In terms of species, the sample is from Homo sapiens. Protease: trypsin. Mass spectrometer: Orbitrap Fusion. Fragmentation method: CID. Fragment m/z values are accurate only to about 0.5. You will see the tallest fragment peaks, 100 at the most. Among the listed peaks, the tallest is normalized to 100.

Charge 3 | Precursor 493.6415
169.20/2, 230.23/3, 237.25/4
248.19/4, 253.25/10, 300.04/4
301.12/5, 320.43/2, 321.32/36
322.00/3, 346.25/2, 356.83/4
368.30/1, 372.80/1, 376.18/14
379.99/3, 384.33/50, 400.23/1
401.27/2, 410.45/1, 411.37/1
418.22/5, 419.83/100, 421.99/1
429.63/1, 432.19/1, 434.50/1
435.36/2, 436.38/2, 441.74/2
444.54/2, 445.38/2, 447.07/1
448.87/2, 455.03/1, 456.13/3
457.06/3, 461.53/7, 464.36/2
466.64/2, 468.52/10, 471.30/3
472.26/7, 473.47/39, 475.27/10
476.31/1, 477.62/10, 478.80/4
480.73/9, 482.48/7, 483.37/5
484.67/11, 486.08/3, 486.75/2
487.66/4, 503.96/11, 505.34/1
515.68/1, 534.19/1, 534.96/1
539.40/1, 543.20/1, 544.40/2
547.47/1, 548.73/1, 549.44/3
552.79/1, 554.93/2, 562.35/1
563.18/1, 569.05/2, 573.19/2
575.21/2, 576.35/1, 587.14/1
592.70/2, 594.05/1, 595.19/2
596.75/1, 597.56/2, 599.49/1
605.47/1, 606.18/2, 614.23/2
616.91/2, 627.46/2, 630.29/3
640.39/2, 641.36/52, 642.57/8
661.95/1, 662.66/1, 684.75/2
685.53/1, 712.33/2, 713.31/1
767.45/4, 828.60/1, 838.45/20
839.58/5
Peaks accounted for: y1 at 376.18, y2 at 473.47, y3 at 544.40, y4 at 641.36, y4 2+ at 321.32, y5 2+ at 356.83, y6 2+ at 441.74, b1 at 301.12, b5 at 767.45, b5 2+ at 384.33, b6 at 838.45, b6 2+ at 419.83, b7 2+ at 468.52, b8 2+ at 503.96, b6 isotope at 839.58
Candidate sequences: {"[TMT6plex]-APAQK[Acetyl]APAPK[TMT6plex]": "99%"}
Mods: a TMT 6/10/11-plex tag on the N-terminus, acetylation on K5 and a TMT 6/10/11-plex tag on K10; Elemental formula: C62[13C]8H117N15[15N]2O17; Calculated monoisotopic mass: 1477.9022 Da; Precursor error: +0.3 ppm; Share of listed intensity explained: 61%; Bonds covered: 7 of 9; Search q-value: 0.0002; Protein: Large ribosomal subunit protein eL14 (RPL14, P50914); Protein positions: 200-209; Taxon: Homo sapiens; Neutral mass: 1477.903 Da; Stretches of unproven order: P2-Q4